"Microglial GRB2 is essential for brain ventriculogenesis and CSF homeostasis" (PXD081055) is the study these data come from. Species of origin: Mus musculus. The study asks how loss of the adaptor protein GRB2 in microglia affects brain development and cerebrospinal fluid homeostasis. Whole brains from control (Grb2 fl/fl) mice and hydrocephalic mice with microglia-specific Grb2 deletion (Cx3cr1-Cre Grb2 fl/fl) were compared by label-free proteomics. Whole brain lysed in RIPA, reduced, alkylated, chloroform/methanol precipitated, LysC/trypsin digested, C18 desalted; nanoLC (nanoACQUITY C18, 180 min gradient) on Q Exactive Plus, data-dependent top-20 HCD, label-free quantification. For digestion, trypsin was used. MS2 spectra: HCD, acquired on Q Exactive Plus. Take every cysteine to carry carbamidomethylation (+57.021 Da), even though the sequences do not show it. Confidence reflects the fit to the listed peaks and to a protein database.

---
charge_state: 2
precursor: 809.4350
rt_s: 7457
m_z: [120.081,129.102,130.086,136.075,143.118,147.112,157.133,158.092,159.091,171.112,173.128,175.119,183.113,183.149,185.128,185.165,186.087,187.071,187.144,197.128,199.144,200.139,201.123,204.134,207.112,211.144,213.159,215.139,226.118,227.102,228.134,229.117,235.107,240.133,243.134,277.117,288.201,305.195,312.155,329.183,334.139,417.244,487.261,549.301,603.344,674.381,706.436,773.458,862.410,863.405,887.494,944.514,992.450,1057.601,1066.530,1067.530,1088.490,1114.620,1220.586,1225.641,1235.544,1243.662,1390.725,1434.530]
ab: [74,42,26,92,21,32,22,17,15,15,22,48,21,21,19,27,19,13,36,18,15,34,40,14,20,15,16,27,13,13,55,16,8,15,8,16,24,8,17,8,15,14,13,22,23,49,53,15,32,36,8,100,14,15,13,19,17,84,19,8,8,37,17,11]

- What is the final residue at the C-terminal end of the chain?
  Arginine (R).

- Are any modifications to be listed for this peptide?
  Negative.

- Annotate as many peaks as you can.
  [(175.12, "y1+ +R"), (288.20, "y2+ +L"), (417.24, "y3+ +E"), (603.34, "y5+ +SV"), (674.38, "y6+ +A"), (773.46, "y7+ +V"), (887.49, "y8+ +N"), (944.51, "y9+ +G"), (1057.60, "y10+ +L"), (1114.62, "y11+ +G"), (1243.66, "y12+ +E"), (1390.73, "y13+ +F"), (228.13, "b3+ +GAV"), (158.09, "y1-NH3+"), (549.30, "y11-NH3++"), (1225.64, "y12-H2O+"), (200.14, "a3+"), (334.14, "internal FEG"), (120.08, "immonium F")]

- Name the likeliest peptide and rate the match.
  GAVFEGLGNVASVELR
How sure: very high